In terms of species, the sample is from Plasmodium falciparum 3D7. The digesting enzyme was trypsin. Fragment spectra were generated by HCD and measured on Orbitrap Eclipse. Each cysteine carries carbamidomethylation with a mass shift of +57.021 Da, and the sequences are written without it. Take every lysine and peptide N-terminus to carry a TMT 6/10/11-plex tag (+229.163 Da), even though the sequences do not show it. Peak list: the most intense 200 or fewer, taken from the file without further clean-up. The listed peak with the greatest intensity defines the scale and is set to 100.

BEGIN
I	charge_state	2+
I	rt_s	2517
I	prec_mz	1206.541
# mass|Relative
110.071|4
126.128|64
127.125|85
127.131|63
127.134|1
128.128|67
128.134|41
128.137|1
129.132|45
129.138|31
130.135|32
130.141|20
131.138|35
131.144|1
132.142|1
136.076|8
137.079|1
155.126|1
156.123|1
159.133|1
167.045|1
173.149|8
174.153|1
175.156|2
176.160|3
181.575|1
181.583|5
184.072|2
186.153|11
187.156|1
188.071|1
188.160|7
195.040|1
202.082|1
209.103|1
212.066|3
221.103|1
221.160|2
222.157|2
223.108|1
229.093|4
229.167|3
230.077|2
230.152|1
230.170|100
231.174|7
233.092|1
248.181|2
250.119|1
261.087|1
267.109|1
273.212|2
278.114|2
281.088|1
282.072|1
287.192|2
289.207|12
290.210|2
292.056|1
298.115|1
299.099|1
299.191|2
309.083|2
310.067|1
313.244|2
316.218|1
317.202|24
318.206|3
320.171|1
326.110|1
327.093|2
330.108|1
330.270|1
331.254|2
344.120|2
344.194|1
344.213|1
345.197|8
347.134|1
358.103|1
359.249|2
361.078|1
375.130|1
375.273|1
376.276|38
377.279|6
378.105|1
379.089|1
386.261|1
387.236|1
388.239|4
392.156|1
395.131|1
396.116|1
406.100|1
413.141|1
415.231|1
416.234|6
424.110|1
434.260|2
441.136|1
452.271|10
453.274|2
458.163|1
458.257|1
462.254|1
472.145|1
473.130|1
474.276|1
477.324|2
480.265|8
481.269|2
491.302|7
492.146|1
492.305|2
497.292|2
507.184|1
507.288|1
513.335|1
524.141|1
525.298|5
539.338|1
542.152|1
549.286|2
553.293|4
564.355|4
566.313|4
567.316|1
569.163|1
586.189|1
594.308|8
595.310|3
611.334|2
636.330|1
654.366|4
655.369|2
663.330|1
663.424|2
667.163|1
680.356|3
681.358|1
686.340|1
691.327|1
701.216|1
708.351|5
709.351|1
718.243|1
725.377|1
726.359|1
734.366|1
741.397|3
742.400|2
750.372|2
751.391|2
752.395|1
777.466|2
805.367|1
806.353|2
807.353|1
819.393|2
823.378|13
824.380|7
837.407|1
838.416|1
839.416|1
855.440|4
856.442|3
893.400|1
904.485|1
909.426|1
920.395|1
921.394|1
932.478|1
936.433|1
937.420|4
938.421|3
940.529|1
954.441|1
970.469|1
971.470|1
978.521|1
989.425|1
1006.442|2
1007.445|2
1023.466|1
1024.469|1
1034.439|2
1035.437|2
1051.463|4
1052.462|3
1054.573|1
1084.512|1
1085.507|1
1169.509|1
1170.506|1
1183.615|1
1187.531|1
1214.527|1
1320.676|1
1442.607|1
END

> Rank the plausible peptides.
SYNNDNNYNNDNSYDK
Estimated probability: 0.99

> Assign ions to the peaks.
| m/z | ion |
|---|---|
| 376.276 | y(1) |
| 491.302 | y(2) |
| 654.366 | y(3) |
| 741.397 | y(4) |
| 855.440 | y(5) |
| 970.469 | y(6) |
| 1084.512 | y(7) |
| 317.202 | b(1) |
| 480.265 | b(2) |
| 594.308 | b(3) |
| 708.351 | b(4) |
| 823.378 | b(5) |
| 937.420 | b(6) |
| 1051.463 | b(7) |
| 1214.527 | b(8) |
| 1442.607 | b(10) |
| 359.249 | y(1)-NH3 |
| 474.276 | y(2)-NH3 |
| 838.416 | y(5)-NH3 |
| 462.254 | b(2)-H2O |
| 691.327 | b(4)-NH3 |
| 805.367 | b(5)-H2O |
| 806.353 | b(5)-NH3 |
| 920.395 | b(6)-NH3 |
| 1034.439 | b(7)-NH3 |
| 289.207 | a(1) |
| 452.271 | a(2) |
| 566.313 | a(3) |
| 680.356 | a(4) |
| 909.426 | a(6) |
| 1023.466 | a(7) |
| 344.120 | int NND |
| 392.156 | int YNN |
| 458.163 | int NNDN |
| 507.184 | int YNND |
| 136.076 | imm(Y) |
| 230.170 | intact tag |
| 126.128 | reporter ion |
| 127.125 | reporter ion |
| 127.131 | reporter ion |
| 127.134 | reporter ion |
| 128.128 | reporter ion |
| 128.134 | reporter ion |
| 128.137 | reporter ion |
| 129.132 | reporter ion |
| 129.138 | reporter ion |
| 130.135 | reporter ion |
| 130.141 | reporter ion |
| 131.138 | reporter ion |
| 131.144 | reporter ion |
| 132.142 | reporter ion iso1 |
| 137.079 | imm(Y) iso1 |
| 231.174 | intact tag iso1 |
| 290.210 | a(1) iso1 |
| 318.206 | b(1) iso1 |
| 377.279 | y(1) iso1 |
| 453.274 | a(2) iso1 |
| 481.269 | b(2) iso1 |
| 492.305 | y(2) iso1 |
| 567.316 | a(3) iso1 |
| 595.310 | b(3) iso1 |
| 655.369 | y(3) iso1 |
| 681.358 | a(4) iso1 |
| 709.351 | b(4) iso1 |
| 742.400 | y(4) iso1 |
| 807.353 | b(5)-NH3 iso1 |
| 824.380 | b(5) iso1 |
| 839.416 | y(5)-NH3 iso1 |
| 856.442 | y(5) iso1 |
| 921.394 | b(6)-NH3 iso1 |
| 938.421 | b(6) iso1 |
| 971.470 | y(6) iso1 |
| 1024.469 | a(7) iso1 |
| 1035.437 | b(7)-NH3 iso1 |
| 1052.462 | b(7) iso1 |
| 1085.507 | y(7) iso1 |

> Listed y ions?
y1, y2, y3, y4, y5, y6 and y7.

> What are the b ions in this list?
b1, b2, b3, b4, b5, b6, b7, b8 and b10.

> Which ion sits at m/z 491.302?
The peak at m/z 491.302 is assigned to y(2), which represents the last 2 residues (DK), charge 1+.